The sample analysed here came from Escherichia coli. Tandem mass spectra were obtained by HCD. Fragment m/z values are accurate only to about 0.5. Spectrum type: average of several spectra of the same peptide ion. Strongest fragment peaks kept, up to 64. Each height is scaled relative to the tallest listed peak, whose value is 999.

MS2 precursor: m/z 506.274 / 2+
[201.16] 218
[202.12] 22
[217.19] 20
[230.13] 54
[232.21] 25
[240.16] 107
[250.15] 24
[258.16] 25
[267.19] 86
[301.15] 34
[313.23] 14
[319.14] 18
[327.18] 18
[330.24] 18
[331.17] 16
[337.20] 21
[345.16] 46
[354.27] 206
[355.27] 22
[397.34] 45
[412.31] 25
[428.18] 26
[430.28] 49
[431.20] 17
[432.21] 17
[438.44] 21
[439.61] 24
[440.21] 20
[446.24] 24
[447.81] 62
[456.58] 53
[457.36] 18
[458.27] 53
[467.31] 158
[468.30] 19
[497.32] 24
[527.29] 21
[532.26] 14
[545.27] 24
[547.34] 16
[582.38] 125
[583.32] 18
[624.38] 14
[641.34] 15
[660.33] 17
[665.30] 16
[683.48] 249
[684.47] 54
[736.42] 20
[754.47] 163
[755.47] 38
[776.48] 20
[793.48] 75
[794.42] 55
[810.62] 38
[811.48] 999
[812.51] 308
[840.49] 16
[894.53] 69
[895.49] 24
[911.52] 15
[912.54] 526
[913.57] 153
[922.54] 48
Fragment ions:
811.48 → y8+
912.54 → y9+
812.51 → y8+ isotope
683.48 → y6+
201.16 → b2+
754.47 → y7+
467.31 → y4+
913.57 → y9+ isotope
582.38 → y5+
240.16 → b3-H2O+
793.48 → y8-H2O+
894.53 → y9-H2O+
684.47 → y6+ isotope
230.13 → a3+
430.28 → b5+
755.47 → y7+ isotope
301.15 → a4+
412.31 → b5-H2O+
258.16 → b3+
497.32 → precursor-H2O++
545.27 → b6+
527.29 → b6-H2O+
736.42 → y7-H2O+
468.30 → y4+ isotope
583.32 → y5+ isotope
431.20 → b5+ isotope
Peptide candidates:
1) VTGATDL[Label:13C(6)]SNK (prob. 99%)
Calculated mass: 1010.5340 Da
Intensity explained: 74%
Bonds covered: 6 of 9
Species: Escherichia coli
Order not fixed by the main ion series: L7-K10